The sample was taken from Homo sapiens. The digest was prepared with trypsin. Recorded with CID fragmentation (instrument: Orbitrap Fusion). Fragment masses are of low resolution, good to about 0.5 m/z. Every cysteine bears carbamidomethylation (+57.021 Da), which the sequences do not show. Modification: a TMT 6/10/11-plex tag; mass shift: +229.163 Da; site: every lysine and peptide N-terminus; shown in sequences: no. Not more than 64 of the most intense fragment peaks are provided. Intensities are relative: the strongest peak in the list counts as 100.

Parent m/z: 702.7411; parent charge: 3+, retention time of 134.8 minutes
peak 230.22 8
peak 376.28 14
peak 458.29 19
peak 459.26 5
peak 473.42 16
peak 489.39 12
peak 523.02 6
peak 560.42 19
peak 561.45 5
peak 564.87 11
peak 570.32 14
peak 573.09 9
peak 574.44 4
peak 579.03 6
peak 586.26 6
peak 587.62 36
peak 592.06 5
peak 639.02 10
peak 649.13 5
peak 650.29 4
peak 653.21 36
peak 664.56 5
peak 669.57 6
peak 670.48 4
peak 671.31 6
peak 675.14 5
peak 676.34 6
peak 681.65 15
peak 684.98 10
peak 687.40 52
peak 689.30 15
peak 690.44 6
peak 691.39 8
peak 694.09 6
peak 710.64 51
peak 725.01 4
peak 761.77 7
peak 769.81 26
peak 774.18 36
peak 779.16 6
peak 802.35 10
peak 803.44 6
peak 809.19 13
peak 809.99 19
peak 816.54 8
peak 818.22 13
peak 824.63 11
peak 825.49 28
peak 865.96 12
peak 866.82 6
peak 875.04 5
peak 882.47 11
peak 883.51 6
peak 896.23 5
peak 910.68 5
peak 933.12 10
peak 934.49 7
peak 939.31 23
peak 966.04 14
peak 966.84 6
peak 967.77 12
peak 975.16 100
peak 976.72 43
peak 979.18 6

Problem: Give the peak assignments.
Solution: 376.28: y1+, 489.39: y2+, 560.42: y3+, 710.64: y8++, 882.47: y11++, 458.29: b2+, 687.40: b4+, 587.62: b6++, 653.21: b7++, 774.18: b9++, 865.96: b11++, 459.26: b2+ isotope, 561.45: y3+ isotope

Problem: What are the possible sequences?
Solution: LDNDKEMLEALK [secure, 99%]

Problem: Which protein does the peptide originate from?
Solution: Conserved oligomeric Golgi complex subunit 6 (COG6, Q9Y2V7), residues 47 to 58.

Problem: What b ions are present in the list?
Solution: b2, b4, b6, b7, b9 and b11.